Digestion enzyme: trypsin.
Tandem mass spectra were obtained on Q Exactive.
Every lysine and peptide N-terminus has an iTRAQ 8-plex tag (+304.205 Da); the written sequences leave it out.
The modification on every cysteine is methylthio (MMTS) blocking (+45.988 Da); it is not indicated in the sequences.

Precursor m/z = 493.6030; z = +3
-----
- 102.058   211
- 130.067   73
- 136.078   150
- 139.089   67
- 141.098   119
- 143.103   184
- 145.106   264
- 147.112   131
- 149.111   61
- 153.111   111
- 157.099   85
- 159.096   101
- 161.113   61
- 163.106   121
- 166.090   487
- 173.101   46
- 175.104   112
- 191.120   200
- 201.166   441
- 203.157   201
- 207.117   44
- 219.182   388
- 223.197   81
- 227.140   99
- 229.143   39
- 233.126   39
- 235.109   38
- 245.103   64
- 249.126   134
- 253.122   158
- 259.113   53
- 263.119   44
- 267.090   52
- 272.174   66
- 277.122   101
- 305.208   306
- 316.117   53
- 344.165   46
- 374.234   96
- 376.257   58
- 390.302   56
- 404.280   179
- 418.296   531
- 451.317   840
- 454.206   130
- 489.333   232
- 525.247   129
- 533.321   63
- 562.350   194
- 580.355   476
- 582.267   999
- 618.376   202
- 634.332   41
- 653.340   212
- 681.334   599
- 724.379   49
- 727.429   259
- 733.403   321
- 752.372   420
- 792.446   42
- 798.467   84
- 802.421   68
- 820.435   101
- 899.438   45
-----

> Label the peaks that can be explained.
y1 451.32
b1 454.21
b2 525.25
y2-H2O 562.35
y2 580.36
b3 582.27
a4 653.34
b4 681.33
a5 724.38
y3 727.43
b5 752.37
y4 798.47
b6 899.44

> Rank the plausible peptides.
- CAGVAFEK - 0.99